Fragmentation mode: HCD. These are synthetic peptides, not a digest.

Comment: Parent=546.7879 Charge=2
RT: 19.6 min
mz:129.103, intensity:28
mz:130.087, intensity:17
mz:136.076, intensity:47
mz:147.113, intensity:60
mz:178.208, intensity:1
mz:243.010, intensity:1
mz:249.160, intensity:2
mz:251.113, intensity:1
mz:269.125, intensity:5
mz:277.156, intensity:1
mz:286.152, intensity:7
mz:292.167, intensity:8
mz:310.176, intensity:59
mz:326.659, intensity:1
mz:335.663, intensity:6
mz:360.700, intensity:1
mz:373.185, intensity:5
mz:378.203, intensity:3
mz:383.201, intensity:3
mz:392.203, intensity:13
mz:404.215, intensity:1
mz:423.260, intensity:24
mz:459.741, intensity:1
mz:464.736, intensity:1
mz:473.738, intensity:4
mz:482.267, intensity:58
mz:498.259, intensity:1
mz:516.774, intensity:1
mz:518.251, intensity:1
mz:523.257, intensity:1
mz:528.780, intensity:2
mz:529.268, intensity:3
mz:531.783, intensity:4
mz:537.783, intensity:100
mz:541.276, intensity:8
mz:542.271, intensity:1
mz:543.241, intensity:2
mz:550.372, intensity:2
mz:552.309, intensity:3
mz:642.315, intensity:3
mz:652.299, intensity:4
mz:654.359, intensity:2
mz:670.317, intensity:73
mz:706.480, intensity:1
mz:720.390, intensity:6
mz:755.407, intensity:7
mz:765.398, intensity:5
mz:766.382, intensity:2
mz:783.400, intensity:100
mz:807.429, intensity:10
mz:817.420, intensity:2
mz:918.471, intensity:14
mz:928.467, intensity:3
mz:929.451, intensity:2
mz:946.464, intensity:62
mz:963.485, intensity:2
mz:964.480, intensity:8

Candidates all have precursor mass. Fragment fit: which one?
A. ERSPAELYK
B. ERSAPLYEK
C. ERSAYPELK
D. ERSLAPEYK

Choice A, ERSPAELYK. Matching b and y ions: 18 for A, 14 for B, 10 for C and 14 for D.

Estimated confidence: almost certain
Ions assigned:
147.113 → y1
310.176 → y2
423.260 → y3
552.309 → y4
720.390 → y6
360.700 → y6++
807.429 → y7
404.215 → y7++
482.267 → y8++
286.152 → b2
373.185 → b3
541.276 → b5
670.317 → b6
335.663 → b6++
783.400 → b7
392.203 → b7++
946.464 → b8
473.738 → b8++
129.103 → y1-H2O
130.087 → y1-NH3
292.167 → y2-H2O
269.125 → b2-NH3
523.257 → b5-H2O
652.299 → b6-H2O
326.659 → b6-H2O++
765.398 → b7-H2O
766.382 → b7-NH3
383.201 → b7-H2O++
928.467 → b8-H2O
929.451 → b8-NH3
464.736 → b8-H2O++
755.407 → a7
918.471 → a8
537.783 → p-H2O++
249.160 → int(LY-CO)
277.156 → int(LY)
136.076 → immonium Y